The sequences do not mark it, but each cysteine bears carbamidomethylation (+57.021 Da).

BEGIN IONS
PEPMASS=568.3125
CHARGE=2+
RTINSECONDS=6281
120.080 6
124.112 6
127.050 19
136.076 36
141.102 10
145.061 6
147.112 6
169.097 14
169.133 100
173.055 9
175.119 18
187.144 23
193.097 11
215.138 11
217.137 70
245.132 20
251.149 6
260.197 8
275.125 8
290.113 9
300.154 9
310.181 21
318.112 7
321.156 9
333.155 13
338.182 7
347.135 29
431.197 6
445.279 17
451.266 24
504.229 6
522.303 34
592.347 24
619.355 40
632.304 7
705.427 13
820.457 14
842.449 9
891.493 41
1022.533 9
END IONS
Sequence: LMADIFGQIK
Certainty: 99%
Mods: none | Formula: C52H86N12O14S | Error: -0.2 ppm | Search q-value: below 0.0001 | Protein match: C-terminal processing peptidase (ctpA, Q1LRU0) | Protein positions: 43-52 | Residues whose order the peaks leave open: G7-Q8
Ions assigned:
| m/z | ion |
|---|---|
| 217.137 | a2 |
| 891.493 | y8 |
| 592.347 | y5 |
| 245.132 | b2 |
| 445.279 | y4 |
| 820.457 | y7 |
| 333.155 | FGQ internal |
| 705.427 | y6 |
| 300.154 | ADI internal |
| 1022.533 | y9 |
| 260.197 | y2 |
| 318.112 | MAD internal |
| 431.197 | b4 |
| 120.080 | F immonium |
| 147.112 | y1 |

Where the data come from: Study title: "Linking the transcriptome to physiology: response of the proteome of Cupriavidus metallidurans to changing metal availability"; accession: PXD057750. The origin of the sample is Cupriavidus metallidurans CH34. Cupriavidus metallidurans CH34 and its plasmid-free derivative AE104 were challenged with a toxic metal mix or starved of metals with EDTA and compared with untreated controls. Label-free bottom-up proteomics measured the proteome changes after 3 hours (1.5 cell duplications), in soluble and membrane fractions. Conditions of this sample: medium: Tris-buffered mineral salt medium with sodium gluconate. enzyme=trypsin. Spectra were acquired by HCD fragmentation; the instrument was Orbitrap Exploris 480.